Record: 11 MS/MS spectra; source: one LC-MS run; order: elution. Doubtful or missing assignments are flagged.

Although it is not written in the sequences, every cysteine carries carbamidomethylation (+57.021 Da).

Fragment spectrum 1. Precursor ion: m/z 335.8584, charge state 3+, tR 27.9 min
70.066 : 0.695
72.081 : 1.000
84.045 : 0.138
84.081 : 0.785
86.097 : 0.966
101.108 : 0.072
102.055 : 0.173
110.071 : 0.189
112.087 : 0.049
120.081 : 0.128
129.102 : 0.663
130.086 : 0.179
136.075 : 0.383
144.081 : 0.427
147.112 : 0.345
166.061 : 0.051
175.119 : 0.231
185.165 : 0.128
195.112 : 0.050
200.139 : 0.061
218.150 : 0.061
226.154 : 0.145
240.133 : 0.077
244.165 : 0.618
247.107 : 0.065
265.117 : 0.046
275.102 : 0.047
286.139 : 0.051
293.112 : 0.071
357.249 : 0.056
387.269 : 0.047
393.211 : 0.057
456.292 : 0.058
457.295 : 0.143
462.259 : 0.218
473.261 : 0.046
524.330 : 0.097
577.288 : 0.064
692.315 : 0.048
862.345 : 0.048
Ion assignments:
- y(1), 147.11
- y(2), 244.17
- y(3), 357.25
- y(1)-H2O, 129.10
- y(1)-NH3, 130.09
- y(2)-H2O, 226.15
- int EY-CO, 265.12
- int EY-H2O, 275.10
- int EY, 293.11
- imm. P, 70.07
- imm. V, 72.08
- imm. E-H2O, 84.05
- imm. K-NH3, 84.08
- imm. L/I, 86.10
- imm. K, 101.11
- imm. E, 102.06
- imm. Y, 136.08
Likeliest peptide: VKEYELPK
Estimated probability: 90%
Modifications: none | Matched intensity: 73% | Cleavages seen: 3 of 7 | Species: Schistosoma mansoni | Order not shown by the fragments: V1-E5

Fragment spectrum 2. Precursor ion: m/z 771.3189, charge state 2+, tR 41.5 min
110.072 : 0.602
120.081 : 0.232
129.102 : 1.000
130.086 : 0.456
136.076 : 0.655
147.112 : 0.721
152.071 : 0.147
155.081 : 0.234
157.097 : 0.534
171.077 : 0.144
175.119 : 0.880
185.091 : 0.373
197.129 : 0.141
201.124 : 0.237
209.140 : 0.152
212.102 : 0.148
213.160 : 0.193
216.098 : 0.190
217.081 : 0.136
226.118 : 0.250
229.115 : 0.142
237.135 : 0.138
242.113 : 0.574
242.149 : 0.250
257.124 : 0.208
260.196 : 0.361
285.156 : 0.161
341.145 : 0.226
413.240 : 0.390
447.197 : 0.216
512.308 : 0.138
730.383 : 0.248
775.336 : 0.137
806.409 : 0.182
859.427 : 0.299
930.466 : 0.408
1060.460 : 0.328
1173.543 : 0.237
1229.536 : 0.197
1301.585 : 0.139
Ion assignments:
- y(1), 147.11
- y(2), 260.20
- b(2), 185.09
- b(3), 242.11
- y(1)-H2O, 129.10
- y(1)-NH3, 130.09
- a(2), 157.10
- int PGA, 226.12
- int PGAD, 341.15
Likeliest peptide: SPGADEM(+15.99)M(+15.99)DNMALK
Estimated probability: 55%
Other contenders: SPGADEM(+15.99)MDNM(+15.99)ALK (20%); SPGADEMM(+15.99)DNM(+15.99)ALK (10%)
The site of the modification is ambiguous.
Species: Schistosoma mansoni

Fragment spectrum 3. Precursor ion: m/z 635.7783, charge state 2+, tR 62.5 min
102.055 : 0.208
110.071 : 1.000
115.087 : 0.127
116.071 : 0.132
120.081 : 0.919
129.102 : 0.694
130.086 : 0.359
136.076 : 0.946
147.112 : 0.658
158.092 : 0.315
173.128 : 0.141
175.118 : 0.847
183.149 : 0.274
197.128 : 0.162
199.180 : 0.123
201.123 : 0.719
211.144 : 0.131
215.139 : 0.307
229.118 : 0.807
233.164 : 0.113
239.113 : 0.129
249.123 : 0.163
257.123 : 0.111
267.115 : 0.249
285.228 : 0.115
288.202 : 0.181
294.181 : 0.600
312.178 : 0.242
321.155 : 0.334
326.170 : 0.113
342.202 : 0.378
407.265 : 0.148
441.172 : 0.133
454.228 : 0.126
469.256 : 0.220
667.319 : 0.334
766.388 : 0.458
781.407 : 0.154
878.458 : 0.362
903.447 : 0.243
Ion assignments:
- y(1), 175.12
- y(3), 469.26
- b(4), 441.17
- y(1)-NH3, 158.09
- y(5)-CH4SO, 667.32
- y(6)-CH4SO, 766.39
- y(7)-CH4SO, 903.45
- imm. H, 110.07
- imm. F, 120.08
Likeliest peptide: SDTHVM(+15.99)DFFR
Estimated probability: 90%
Modifications: oxidation on M6 | Matched intensity: 32% | Cleavages seen: 3 of 9 | Species: Schistosoma mansoni | Order not shown by the fragments: S1-H4, V5-D7

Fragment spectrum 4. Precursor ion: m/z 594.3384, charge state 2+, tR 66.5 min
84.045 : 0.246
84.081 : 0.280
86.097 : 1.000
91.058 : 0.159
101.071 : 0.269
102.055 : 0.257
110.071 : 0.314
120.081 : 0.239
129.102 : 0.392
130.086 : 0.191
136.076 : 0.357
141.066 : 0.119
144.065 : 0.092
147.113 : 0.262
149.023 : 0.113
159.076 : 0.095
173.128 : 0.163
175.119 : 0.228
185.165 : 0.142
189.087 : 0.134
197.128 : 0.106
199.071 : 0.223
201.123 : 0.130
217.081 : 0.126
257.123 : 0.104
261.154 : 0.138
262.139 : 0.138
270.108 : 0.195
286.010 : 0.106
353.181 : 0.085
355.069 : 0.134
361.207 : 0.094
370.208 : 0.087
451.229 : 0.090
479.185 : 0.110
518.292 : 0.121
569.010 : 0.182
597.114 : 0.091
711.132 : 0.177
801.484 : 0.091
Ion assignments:
- y(1), 147.11
- y(2), 261.15
- y(5), 518.29
- y(8), 801.48
- b(2), 159.08
- y(1)-H2O, 129.10
- y(1)-NH3, 130.09
- b(2)-H2O, 141.07
- b(3)-H2O, 270.11
- imm. E-H2O, 84.05
- imm. K-NH3, 84.08
- imm. L/I, 86.10
- imm. E, 102.06
Likeliest peptide: ASEVGLLGTVNK
Estimated probability: 90%
Modifications: none | Matched intensity: 45% | Cleavages seen: 5 of 11 | Species: Schistosoma mansoni | Order not shown by the fragments: A1-S2, E3-V4, G5-L7, G8-V10

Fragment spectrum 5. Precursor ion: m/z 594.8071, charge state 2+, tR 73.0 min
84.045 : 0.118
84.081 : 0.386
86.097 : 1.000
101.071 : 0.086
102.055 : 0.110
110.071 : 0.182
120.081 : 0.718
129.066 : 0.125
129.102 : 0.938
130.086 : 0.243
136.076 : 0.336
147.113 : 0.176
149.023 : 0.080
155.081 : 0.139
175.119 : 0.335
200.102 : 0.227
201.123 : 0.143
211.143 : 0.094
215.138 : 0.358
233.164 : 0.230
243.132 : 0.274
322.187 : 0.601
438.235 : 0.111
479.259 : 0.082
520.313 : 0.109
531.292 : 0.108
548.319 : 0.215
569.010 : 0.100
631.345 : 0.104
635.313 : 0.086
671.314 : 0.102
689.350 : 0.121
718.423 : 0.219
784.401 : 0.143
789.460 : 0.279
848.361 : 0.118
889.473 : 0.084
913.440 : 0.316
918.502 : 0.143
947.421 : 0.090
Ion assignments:
- y(1), 175.12
- y(2), 322.19
- y(5), 671.31
- y(6), 784.40
- y(7), 913.44
- imm. E-H2O, 84.05
- imm. K-NH3, 84.08
- imm. L/I, 86.10
- imm. E, 102.06
- imm. F, 120.08
- imm. Y, 136.08
Likeliest peptide: FKELYADFR
Estimated probability: 98%
Modifications: none | Matched intensity: 44% | Cleavages seen: 5 of 8 | Order not shown by the fragments: F1-K2, Y5-D7
Further peaks fit a co-eluting peptide: AGAAEAGLPLYR/2 at m/z 594.82, with b(2) 129.07, b(3) 200.10, y(4) 548.32, y(6) 718.42, y(7) 789.46, y(8) 918.50

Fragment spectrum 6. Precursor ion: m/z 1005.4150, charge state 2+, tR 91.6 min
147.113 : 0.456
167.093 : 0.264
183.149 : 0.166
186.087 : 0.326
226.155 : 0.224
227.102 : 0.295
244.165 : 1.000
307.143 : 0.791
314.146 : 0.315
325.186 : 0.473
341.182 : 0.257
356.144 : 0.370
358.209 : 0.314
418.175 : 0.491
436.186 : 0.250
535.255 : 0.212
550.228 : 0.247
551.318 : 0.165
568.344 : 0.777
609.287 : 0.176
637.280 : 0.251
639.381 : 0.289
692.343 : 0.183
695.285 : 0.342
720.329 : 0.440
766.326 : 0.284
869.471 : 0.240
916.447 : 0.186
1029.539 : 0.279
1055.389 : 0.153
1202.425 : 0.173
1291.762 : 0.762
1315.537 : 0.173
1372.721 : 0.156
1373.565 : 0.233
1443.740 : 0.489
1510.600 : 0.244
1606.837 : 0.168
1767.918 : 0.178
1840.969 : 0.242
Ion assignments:
- y(1), 147.11
- y(2), 307.14
- y(3), 436.19
- y(4), 535.26
- y(5), 695.29
- y(10), 1373.57
- y(11), 1510.60
- b(2), 186.09
- b(3), 314.15
- b(5), 637.28
- b(6), 766.33
- b(8), 1055.39
- b(10), 1315.54
- y(3)-H2O, 418.18
- a(5), 609.29
Likeliest peptide: GQQWHEECFLCVECK
Estimated probability: 99%
Modifications: only the fixed ones | Matched intensity: 36% | Cleavages seen: 11 of 14 | Order not shown by the fragments: G1-Q2, E7-C8, F9-L10

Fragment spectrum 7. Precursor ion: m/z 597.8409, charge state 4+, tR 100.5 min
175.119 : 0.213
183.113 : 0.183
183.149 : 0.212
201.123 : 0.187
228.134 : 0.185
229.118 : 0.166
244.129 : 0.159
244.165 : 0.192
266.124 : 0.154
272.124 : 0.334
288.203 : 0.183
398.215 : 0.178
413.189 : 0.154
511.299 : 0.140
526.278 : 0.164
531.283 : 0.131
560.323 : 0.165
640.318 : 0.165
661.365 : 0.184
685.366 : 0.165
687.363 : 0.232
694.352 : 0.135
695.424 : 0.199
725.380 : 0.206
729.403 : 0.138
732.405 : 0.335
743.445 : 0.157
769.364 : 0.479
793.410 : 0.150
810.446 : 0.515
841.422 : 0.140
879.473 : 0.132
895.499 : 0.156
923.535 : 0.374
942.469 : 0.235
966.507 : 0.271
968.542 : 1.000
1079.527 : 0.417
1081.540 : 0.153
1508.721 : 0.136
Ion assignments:
- y(2), 244.17
- y(6), 687.36
- y(9), 968.54
- b(3), 266.12
- b(4), 413.19
- b(5), 526.28
- b(6), 640.32
- b(7), 769.36
- b(12) 2+, 661.37
Likeliest peptide: AGHFINEITPIKVPAIGKEEPK
Estimated probability: 90%
Modifications: none | Matched intensity: 30% | Cleavages seen: 9 of 21 | Species: Schistosoma mansoni | Order not shown by the fragments: A1-H3, I8-K12, P14-I16, G17-E20, P21-K22
Further peaks fit a co-eluting peptide: DGVIDAIINHK/2 at m/z 597.82, with b(3) 272.12, y(3) 398.22, y(4) 511.30, y(7) 810.45, y(8) 923.54

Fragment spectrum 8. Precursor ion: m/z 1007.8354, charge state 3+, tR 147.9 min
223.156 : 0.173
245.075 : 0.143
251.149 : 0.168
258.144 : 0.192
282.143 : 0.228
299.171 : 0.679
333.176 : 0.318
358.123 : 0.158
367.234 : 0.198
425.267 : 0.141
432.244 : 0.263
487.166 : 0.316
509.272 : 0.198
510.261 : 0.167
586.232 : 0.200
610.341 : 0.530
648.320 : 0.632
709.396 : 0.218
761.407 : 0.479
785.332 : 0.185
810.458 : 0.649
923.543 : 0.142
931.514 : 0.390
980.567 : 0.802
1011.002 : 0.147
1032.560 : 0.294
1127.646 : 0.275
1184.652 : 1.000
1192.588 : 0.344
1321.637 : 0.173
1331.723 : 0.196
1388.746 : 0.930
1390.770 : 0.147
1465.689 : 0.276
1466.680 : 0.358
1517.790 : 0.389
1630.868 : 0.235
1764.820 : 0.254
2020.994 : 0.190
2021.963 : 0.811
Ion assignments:
- y(3), 333.18
- y(4), 432.24
- y(6), 648.32
- y(7), 761.41
- y(9), 931.51
- y(10), 1032.56
- y(11), 1192.59
- y(12), 1321.64
- y(14), 1465.69
- y(19), 2020.99
- y(19) 2+, 1011.00
- b(3), 299.17
- y(2)-H2O, 258.14
- b(3)-NH3, 282.14
- b(5)-H2O, 509.27
- b(5)-NH3, 510.26
Likeliest peptide: QGLIDQAM(+15.99)KPPFTLGSECTGIISEVGEK
Estimated probability: 90%
Modifications: oxidation on M8 | Matched intensity: 37% | Cleavages seen: 11 of 27 | Order not shown by the fragments: Q1-L3, I4-K9, P10-L14, G15-S16, G20-I21, S23-E24, G26-K28

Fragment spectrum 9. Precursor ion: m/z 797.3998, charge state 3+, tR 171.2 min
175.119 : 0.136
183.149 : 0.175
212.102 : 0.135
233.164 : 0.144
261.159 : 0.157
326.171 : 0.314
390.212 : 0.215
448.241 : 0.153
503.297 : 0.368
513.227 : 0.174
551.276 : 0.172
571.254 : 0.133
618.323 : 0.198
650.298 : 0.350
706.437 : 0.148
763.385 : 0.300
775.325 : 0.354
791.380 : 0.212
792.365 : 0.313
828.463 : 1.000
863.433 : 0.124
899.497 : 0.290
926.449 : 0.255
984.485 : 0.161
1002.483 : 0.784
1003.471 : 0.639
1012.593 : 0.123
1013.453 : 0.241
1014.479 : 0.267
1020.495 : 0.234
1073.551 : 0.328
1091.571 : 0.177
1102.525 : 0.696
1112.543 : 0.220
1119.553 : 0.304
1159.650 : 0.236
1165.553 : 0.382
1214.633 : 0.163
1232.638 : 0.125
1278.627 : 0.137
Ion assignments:
- y(4), 448.24
- y(6), 650.30
- y(7), 763.39
- y(8), 926.45
- y(10), 1112.54
- b(9), 1002.48
- b(10), 1165.55
- b(11), 1278.63
- b(9)-H2O, 984.49
- parent-H2O 3+, 791.38
- int PASEQ, 513.23
Likeliest peptide: KVPASEQFDYLVSYLSDEATK
Estimated probability: 90%
Modifications: none | Matched intensity: 28% | Cleavages seen: 7 of 20 | Species: Schistosoma mansoni | Order not shown by the fragments: K1-D9, V12-S13, S16-D17, E18-K21
Further peaks fit a co-eluting peptide: QQLSQHSPNVLFLAPIDLGWK/3 at m/z 797.77, with y(3) 390.21, y(4) 503.30, y(5) 618.32, y(7) 828.46, y(8) 899.50, b(10) 1119.55, y(10) 1159.65, b(11) 1232.64

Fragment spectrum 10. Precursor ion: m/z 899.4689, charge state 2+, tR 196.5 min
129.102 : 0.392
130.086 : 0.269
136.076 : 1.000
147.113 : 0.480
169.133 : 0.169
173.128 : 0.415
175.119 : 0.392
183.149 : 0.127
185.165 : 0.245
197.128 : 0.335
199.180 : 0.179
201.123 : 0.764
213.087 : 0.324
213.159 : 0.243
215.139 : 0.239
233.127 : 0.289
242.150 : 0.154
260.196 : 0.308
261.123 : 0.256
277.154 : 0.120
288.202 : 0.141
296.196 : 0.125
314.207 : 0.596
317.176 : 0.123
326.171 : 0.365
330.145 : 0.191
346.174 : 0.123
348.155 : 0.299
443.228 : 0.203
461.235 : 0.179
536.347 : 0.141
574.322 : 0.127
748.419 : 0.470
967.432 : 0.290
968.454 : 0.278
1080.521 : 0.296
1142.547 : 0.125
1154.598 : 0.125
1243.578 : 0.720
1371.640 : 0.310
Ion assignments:
- y(1), 175.12
- y(8), 967.43
- y(9), 1080.52
- y(10), 1243.58
- y(11), 1371.64
- b(2), 201.12
- b(3), 314.21
- b(3)-H2O, 296.20
- a(2), 173.13
- int LQ, 242.15
- int YL, 277.15
- imm. Y, 136.08
Likeliest peptide: SLLLQYLCSEIMATR
Estimated probability: 99%
Modifications: only the fixed ones | Matched intensity: 43% | Cleavages seen: 7 of 14 | Order not shown by the fragments: S1-L2, C8-T14

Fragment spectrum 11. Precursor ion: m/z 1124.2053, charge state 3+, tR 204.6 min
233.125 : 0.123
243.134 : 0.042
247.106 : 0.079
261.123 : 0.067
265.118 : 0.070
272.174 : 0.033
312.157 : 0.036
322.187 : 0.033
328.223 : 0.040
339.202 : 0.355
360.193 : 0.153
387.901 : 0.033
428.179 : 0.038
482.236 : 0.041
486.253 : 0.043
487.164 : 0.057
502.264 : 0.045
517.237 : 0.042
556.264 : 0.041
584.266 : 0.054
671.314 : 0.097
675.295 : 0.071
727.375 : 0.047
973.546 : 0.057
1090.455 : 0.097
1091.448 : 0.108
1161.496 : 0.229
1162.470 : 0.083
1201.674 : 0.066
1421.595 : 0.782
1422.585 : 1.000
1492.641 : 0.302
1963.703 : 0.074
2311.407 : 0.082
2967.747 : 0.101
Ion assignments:
- y(2), 322.19
- y(3) 2+, 243.13
- y(5), 671.31
- y(9), 1090.46
- y(10), 1161.50
- y(12), 1421.60
- y(13), 1492.64
- b(2), 265.12
- b(2)-H2O, 247.11
- b(3)-H2O, 360.19
- int PY, 261.12
- int TII, 328.22
- int PLQ, 339.20
- int PLQY, 502.26
Likeliest peptide: YTIIVSATASDAAPLQYLAPYAGCAMGEYFR
Estimated probability: 90%
Modifications: only the fixed ones | Matched intensity: 52% | Cleavages seen: 8 of 30 | Species: Schistosoma mansoni | Order not shown by the fragments: Y1-T2, I3-L18, P20-Y21, G23-M26, G27-E28, F30-R31

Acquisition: The sample was prepared from Schistosoma mansoni. Recorded for this sample: material: male head; time: adult, 45 days after mouse infection; sex: male. The protein sample was treated with trypsin for digestion.